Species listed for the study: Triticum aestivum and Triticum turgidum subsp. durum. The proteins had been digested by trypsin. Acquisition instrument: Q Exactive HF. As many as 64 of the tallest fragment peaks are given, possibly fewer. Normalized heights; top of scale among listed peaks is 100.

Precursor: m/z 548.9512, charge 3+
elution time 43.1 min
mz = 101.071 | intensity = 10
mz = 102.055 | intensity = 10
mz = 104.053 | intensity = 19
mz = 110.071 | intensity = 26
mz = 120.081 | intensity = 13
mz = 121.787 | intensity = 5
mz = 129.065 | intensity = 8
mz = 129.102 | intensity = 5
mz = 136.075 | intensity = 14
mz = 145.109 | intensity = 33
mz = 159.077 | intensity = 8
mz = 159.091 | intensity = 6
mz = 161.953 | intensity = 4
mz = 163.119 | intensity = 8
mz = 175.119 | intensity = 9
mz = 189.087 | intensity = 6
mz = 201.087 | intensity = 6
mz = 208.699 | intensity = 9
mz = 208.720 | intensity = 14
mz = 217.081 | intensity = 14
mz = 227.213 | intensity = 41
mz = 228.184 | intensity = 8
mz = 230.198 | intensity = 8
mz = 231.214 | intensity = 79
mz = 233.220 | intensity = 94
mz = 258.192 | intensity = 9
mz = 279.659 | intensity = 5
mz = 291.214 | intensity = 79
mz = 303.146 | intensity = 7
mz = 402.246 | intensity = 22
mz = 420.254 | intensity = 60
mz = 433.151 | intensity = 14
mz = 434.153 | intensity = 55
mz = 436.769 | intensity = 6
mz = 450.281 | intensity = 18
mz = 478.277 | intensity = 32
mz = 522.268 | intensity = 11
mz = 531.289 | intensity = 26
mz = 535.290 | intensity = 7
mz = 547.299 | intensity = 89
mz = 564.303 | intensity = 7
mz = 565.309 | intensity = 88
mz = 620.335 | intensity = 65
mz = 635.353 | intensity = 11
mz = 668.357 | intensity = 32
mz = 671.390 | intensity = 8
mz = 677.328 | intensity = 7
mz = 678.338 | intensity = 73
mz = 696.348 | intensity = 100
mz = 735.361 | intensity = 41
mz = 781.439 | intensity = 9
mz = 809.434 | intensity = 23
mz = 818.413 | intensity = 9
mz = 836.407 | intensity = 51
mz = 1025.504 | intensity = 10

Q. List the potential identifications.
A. [+144.1021]-IGYSMITDAEEK[+144.1021]
Reliability: 99%

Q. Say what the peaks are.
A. 291.214 = y1 | 420.254 = y2 | 620.335 = y4 | 735.361 = y5 | 836.407 = y6 | 258.192 = b1 | 478.277 = b3 | 565.309 = b4 | 696.348 = b5 | 809.434 = b6 | 1025.504 = b8 | 402.246 = y2-H2O | 531.289 = y3-H2O | 547.299 = b4-H2O | 678.338 = b5-H2O | 230.198 = a1 | 450.281 = a3 | 668.357 = a5 | 781.439 = a6 | 189.087 = internal-TD-CO | 201.087 = internal-AE | 217.081 = internal-TD | 102.055 = Imm-E | 104.053 = Imm-M | 136.075 = Imm-Y | 145.109 = whole tag

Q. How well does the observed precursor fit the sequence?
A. Calc. m/z 548.9513, error -0.1 ppm.

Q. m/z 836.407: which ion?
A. That's y6 at m/z 836.407, in other words the last 6 residues (TDAEEK), charge 1+.

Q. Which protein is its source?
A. Cysteine synthase (CYS1, P38076, Triticum aestivum), residues 53 to 64 (shared; other genes: 9).

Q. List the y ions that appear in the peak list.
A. y1, y2, y4, y5 and y6.